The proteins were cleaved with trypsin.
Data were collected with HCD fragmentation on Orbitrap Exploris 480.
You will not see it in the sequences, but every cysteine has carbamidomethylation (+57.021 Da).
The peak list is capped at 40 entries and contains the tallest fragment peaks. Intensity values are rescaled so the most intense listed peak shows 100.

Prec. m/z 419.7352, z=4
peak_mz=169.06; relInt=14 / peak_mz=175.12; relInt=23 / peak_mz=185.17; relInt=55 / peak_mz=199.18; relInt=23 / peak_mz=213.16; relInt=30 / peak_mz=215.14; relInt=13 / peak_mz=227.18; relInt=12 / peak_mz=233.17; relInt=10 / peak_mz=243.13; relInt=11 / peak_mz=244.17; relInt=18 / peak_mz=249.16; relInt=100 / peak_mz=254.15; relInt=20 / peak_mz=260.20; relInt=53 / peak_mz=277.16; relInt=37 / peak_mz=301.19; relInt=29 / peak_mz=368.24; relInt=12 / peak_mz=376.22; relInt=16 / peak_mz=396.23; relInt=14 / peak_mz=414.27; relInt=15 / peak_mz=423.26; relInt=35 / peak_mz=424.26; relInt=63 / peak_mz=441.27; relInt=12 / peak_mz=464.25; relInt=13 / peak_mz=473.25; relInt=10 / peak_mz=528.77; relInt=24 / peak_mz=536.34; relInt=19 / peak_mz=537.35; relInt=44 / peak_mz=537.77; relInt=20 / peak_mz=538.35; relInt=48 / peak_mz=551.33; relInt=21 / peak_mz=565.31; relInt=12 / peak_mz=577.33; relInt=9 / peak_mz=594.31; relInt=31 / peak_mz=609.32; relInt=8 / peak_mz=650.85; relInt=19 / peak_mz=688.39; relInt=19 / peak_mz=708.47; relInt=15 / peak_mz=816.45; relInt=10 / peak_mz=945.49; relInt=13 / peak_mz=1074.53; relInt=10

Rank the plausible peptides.
VLYLLEEQHHLGPK
How sure: 99%
Competing matches: n/a

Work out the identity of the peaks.
244.17 = y2; 301.19 = y3; 414.27 = y4; 551.33 = y5; 688.39 = y6; 816.45 = y7; 945.49 = y8; 473.25 = y8++; 1074.53 = y9; 537.77 = y9++; 594.31 = y10++; 650.85 = y11++; 213.16 = b2; 376.22 = b3; 464.25 = y8-H2O++; 528.77 = y9-H2O++; 185.17 = a2

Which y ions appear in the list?
y2, y3, y4, y5, y6, y7, y8, y9, y10 and y11.

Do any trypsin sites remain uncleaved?
Missed sites: 0.

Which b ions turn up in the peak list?
b2 and b3.